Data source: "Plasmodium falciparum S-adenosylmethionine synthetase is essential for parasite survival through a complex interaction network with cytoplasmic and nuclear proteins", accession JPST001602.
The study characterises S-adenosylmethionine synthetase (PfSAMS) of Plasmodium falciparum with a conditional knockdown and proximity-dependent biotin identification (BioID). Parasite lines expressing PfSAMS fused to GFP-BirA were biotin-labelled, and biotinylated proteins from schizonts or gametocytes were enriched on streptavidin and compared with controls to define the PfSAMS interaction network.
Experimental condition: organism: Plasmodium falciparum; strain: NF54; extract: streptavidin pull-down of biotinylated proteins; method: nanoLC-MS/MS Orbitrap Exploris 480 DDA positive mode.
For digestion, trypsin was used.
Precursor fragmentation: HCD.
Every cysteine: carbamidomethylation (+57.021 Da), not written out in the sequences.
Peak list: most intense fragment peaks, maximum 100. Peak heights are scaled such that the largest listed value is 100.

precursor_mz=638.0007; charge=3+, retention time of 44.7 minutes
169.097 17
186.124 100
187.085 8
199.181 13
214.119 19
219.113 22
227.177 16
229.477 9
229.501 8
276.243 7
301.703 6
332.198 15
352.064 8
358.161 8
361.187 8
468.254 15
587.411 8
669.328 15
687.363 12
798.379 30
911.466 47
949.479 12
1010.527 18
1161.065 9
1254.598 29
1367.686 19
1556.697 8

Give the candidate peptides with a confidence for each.
NVFAIIDEVIENSPSHK
Match probability: 99%
Next best: -

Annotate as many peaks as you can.
186.124 -> a2; 911.466 -> y8; 798.379 -> y7; 1254.598 -> y11; 219.113 -> internal-FA; 1367.686 -> y12; 214.119 -> b2; 1010.527 -> y9; 227.177 -> internal-II; 332.198 -> internal-FAI; 669.328 -> y6; 468.254 -> y4; 199.181 -> internal-II-CO; 358.161 -> internal-IDE; 361.187 -> b3

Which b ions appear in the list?
b2 and b3.

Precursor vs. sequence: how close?
The calculated m/z is 637.9985, so the error is +3.4 ppm.

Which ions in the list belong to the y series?
y4, y6, y7, y8, y9, y11 and y12.